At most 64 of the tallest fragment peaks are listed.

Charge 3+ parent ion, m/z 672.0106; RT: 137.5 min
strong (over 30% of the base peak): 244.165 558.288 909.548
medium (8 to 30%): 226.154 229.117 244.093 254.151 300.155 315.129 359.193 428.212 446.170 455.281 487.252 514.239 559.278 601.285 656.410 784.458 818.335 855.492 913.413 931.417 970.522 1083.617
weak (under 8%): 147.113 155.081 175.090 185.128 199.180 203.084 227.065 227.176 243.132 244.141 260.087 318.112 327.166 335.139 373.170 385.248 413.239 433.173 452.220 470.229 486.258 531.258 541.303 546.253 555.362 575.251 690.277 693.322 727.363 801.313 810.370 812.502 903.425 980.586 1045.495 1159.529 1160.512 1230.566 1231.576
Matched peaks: y1 at 147.113, y2 at 244.165, y3 at 359.193, y4 at 487.252, y5 at 558.288, y7 at 784.458, y8 at 855.492, y9 at 970.522, b2 at 203.084, b3 at 318.112, b4 at 446.170, b8 at 818.335, b9 at 931.417, b11 at 1159.529, b12 at 1230.566, y2-H2O at 226.154, y4-NH3 at 470.229, b8-NH3 at 801.313, b9-H2O at 913.413, a2 at 175.090, a9 at 903.425, internal AI at 185.128, internal IL-CO at 199.180, internal IL at 227.176, internal LD at 229.117, internal DQ at 244.093, internal SDG at 260.087, internal LDA at 300.155, internal ADQ at 315.129, internal ISDG at 373.170, internal ILDA at 413.239, internal ADQI at 428.212, b12+i at 1231.576
Best candidate: MADQISDGILDAILAQDPK
Chance of being right: 99%
Theoretical neutral mass: 2013.0089 Da
Matched intensity: 70%
Bonds covered: 13 of 18
Neutral mass: 2013.010 Da
Order not shown by the fragments: M1-A2, I5-G8

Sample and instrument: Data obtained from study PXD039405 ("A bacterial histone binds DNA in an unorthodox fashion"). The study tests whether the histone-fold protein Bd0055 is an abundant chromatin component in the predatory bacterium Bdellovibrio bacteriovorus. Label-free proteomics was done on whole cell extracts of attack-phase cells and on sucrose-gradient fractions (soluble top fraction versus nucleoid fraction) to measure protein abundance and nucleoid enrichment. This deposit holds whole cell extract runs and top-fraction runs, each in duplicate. Sample conditions: organism: Bdellovibrio bacteriovorus; material: cells; extract: whole cell extract; method: Q Exactive, HCD, 120 min gradient. The proteins had been digested by trypsin. Fragmentation used: HCD.